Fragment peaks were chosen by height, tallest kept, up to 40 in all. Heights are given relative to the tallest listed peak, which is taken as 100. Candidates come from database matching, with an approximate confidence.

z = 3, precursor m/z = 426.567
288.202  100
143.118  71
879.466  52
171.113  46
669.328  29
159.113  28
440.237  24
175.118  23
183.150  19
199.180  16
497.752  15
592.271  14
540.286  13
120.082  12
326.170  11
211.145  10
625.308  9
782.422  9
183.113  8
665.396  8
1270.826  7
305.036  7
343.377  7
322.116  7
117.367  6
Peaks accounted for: y1 = 175.118 | y2 = 288.202 | y4 = 540.286 | y5 = 669.328 | y6 = 782.422 | y7 = 879.466 | y7 2+ = 440.237 | y8 2+ = 497.752 | b2 = 171.113 | a2 = 143.118 | internal PL-CO = 183.150 | internal PL = 211.145 | internal IDP = 326.170 | internal PLEHD = 592.271
Assignment: LGIDPLEHDIR
Conf.: confident, 99%
Other candidates: -
Mods: none
Elemental formula: C56H92N16O18
Matched intensity: 79%
Bond coverage: 8 of 10
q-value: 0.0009
Protein: Glycine--tRNA ligase alpha subunit (glyQ, P54380)
Species: Bacillus subtilis
Measured neutral mass: 1276.679 Da
Specificity: one end was not made by the enzyme
Order not fixed by the main ion series: L1-G2, H8-D9

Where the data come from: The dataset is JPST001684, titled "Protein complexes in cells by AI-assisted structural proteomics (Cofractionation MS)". Sample: Bacillus subtilis subsp. subtilis str. 168. Sample conditions: strain: 168. The digesting enzyme was trypsin. Instrument of acquisition: Q Exactive.